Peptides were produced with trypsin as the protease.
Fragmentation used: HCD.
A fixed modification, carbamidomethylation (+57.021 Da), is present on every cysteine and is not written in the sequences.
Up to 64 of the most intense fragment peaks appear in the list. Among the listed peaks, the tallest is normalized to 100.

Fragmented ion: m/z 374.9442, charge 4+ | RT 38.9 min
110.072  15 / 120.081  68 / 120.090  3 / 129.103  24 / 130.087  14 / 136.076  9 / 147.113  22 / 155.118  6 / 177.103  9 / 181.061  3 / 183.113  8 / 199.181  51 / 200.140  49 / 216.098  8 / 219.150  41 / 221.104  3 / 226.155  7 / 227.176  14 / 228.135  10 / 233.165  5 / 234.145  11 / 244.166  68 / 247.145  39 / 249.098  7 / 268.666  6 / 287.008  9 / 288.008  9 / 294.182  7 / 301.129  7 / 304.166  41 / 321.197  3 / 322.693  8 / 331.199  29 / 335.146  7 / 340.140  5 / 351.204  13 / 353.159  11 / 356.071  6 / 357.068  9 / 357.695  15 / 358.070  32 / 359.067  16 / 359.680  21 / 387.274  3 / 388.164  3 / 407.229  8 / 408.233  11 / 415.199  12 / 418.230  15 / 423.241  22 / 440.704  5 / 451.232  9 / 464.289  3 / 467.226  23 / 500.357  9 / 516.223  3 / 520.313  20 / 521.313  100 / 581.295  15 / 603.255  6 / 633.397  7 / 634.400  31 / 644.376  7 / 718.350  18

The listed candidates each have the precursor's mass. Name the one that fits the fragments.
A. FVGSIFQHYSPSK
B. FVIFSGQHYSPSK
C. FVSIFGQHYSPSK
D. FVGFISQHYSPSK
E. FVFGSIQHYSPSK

Best fit: D
A count of matched b and y ions gives 9 for A, 8 for B, 8 for C, 11 for D and 9 for E.

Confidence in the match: confident
Peak annotations:
110.072: imm H
120.081: imm F
129.103: y1-H2O
130.087: y1-NH3
136.076: imm Y
147.113: y1
219.150: a2
234.145: y2
247.145: b2
304.166: b3
331.199: y3
335.146: internal SQH-H2O
353.159: internal SQH
359.680: y6²⁺
388.164: internal HYS
415.199: y7-NH3²⁺
418.230: y4
423.241: a4
451.232: b4
467.226: y8²⁺
516.223: internal SQHY
581.295: y5
718.350: y6